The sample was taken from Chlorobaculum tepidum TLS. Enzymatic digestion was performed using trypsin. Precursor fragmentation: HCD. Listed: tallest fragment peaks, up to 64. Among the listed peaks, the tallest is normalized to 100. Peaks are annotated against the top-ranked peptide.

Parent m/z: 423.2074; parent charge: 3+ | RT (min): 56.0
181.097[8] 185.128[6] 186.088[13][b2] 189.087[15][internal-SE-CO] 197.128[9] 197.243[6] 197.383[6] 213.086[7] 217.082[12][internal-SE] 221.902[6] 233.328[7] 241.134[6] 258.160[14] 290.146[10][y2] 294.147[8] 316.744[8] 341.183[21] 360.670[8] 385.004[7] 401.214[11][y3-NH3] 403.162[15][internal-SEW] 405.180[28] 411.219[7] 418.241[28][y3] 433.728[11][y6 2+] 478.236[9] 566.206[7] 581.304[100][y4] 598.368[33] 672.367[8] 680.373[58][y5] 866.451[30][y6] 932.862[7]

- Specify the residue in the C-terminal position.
  Arginine, R.

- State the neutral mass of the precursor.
  It is 1266.600 Da, since (m/z − 1.00728) × 3 gives that value.

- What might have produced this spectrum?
  GQSEWVYKDR, probability 0.99

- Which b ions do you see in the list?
  b2.